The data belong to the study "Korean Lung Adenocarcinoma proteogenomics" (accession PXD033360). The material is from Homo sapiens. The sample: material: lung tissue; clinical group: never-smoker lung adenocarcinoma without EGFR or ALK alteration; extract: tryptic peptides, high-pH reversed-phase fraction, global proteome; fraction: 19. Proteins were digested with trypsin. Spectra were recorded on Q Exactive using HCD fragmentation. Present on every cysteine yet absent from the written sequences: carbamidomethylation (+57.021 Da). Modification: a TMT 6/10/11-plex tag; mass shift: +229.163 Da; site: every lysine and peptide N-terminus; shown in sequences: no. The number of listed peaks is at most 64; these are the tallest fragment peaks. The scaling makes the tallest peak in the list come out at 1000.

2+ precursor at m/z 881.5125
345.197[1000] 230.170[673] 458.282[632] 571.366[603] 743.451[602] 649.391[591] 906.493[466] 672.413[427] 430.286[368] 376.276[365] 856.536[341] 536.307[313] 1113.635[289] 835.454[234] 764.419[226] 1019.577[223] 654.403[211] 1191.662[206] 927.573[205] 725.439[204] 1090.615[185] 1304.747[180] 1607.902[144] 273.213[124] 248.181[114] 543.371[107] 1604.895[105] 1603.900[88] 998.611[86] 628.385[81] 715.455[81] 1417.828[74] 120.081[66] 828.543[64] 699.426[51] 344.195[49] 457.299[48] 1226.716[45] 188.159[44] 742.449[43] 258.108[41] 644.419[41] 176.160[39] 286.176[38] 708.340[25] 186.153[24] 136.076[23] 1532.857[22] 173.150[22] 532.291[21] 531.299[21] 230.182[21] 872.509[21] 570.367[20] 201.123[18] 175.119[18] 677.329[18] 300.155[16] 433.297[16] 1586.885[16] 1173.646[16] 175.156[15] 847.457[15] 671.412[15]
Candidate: DILTAIAADLCK - 99%
Formula: C72[13C]8H138N16[15N]2O23S
Monoisotopic mass: 1761.0112 Da
Bonds covered: 11 of 11
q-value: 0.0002
From protein: Aldehyde dehydrogenase family 3 member A2 (ALDH3A2, P51648)
Organism: Homo sapiens
Observed mass: 1761.010 Da
Order taken from the database: none
Labelled peaks: 230.170 intact tag, 258.108 internal-AAD, 286.176 internal-LTA, 300.155 internal-ADL, 345.197 b1, 376.276 y1, 430.286 a2, 458.282 b2, 536.307 y2, 543.371 a3, 571.366 b3, 644.419 a4, 649.391 y3, 654.403 b4-H2O, 672.413 b4, 715.455 a5, 725.439 b5-H2O, 743.451 b5, 764.419 y4, 828.543 a6, 835.454 y5, 856.536 b6, 872.509 prec-H2O 2+, 906.493 y6, 927.573 b7, 998.611 b8, 1019.577 y7, 1090.615 y8, 1113.635 b9, 1173.646 y9-H2O, 1191.662 y9, 1226.716 b10, 1304.747 y10, 1417.828 y11